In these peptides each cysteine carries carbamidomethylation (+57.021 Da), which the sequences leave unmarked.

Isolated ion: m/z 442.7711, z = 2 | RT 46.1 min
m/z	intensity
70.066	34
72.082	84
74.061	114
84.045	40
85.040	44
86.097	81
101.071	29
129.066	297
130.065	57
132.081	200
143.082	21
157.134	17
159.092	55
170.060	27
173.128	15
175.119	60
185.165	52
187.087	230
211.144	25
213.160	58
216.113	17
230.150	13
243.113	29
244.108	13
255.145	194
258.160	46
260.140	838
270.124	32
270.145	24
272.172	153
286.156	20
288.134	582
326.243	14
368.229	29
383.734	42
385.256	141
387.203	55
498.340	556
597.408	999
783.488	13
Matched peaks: 175.119: y1 +R; 272.172: y2 +P; 385.256: y3 +I; 498.340: y4 +I; 597.408: y5 +V; 783.488: y6 +W; 288.134: b2 +TW; 387.203: b3 +V; 255.145: y2-NH3; 368.229: y3-NH3; 383.734: y6-NH3²⁺; 270.124: b2-H2O; 74.061: a1; 260.140: a2; 185.165: internal VI-CO; 211.144: internal IP; 213.160: internal VI; 258.160: internal WV-CO; 286.156: internal WV; 326.243: internal VII; 70.066: immonium P; 72.082: immonium V; 86.097: immonium L/I; 159.092: immonium W
Possible peptides: {"TWVIIPR": "99%"}
Modified residues: none | Calculated monoisotopic mass: 883.5280 Da | Precursor error: -0.4 ppm | Matched intensity: 80% | Bond coverage: 6 of 6 | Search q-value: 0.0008 | From protein: Carboxysome shell protein CcmK4 (ccmK4, P73407) | Species: Synechocystis sp. | Measured neutral mass: 883.528 Da | Stretches of unproven order: none

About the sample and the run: Species: Synechocystis sp. PCC 6803 substr. GT-I. Bead-beating lysis in 8 M urea/TEAB, DTT/CAA reduction-alkylation, Lys-C then trypsin digestion, C18 Sep-Pak cleanup; nanoLC on 50 cm C18 column, 90 min gradient, Q Exactive HF data-dependent Top 8 acquisition. Conditions of this sample: strain: PCC 6803 substrain GT-I; material: cells; medium: BG-11; setting: turbidostat photobioreactor, artificial day-night light regime, 7% CO2. The digestion used trypsin. Fragmentation: HCD; instrument: Q Exactive HF.